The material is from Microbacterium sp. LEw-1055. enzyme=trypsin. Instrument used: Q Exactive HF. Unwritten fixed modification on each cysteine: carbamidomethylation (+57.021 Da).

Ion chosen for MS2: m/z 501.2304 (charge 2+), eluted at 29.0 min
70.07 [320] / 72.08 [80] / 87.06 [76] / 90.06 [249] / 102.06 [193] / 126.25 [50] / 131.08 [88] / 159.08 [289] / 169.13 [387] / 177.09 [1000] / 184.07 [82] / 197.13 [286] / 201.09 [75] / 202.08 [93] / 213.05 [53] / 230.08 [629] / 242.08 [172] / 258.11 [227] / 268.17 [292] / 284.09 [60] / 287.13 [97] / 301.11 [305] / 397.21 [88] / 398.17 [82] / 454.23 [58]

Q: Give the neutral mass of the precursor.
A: Subtract 1.00728 from the m/z and multiply the result by 2: 1000.446 Da.

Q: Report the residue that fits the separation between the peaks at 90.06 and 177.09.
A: Peak-to-peak difference 87.03; matches serine (S), residue mass 87.03.

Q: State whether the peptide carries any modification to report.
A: None to report.

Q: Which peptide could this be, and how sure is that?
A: NDAPVAEGASA (0.99)

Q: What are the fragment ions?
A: 70.07 -> P immonium; 72.08 -> V immonium; 87.06 -> a1; 90.06 -> y1; 102.06 -> E immonium; 159.08 -> y2-18; 169.13 -> internal-PV-28; 177.09 -> y2; 197.13 -> internal-PV; 201.09 -> internal-AE; 202.08 -> a2; 213.05 -> b2-17; 230.08 -> b2; 258.11 -> internal-AEG; 268.17 -> internal-APV; 284.09 -> b3-17; 287.13 -> y4-18; 301.11 -> b3; 397.21 -> internal-PVAE; 398.17 -> b4; 454.23 -> internal-PVAEG

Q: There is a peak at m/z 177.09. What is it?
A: The annotation at m/z 177.09 is y2, which stands for the last 2 residues (SA), charge 1+.

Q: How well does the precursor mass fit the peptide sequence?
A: The m/z should be 501.2304 in theory, so the error is +0.1 ppm.

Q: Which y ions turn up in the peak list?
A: y1 and y2.